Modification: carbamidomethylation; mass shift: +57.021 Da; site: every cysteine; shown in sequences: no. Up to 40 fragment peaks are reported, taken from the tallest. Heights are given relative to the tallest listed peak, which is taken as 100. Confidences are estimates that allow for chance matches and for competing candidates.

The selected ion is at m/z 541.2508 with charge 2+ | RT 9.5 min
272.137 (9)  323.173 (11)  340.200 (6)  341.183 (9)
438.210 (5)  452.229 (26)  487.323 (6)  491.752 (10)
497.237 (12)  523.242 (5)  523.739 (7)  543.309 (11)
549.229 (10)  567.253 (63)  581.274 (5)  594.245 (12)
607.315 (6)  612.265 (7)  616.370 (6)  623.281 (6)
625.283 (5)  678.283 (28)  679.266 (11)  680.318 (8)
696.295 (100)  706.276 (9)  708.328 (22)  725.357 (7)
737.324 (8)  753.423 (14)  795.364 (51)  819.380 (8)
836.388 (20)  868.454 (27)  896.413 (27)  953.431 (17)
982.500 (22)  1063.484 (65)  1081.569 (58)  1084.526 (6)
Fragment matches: [(452.229, "y3"), (567.253, "y4"), (696.295, "y5"), (795.364, "y6"), (896.413, "y7"), (953.431, "y8"), (272.137, "y2-NH3"), (678.283, "y5-H2O"), (679.266, "y5-NH3"), (497.237, "b5-H2O"), (612.265, "b6-H2O")]
Best candidate: QGTVEDYNR, 0.99
Formula: C44H68N14O18
Share of listed intensity explained: 47%
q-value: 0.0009
Order not fixed by the main ion series: Y7-R9

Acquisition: Source species: Adineta vaga. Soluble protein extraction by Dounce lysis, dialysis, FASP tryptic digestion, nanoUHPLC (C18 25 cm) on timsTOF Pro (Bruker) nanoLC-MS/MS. Experimental condition: material: whole animal soluble protein extract. The sample was digested using trypsin. The mass spectrometer was timsTOF Pro.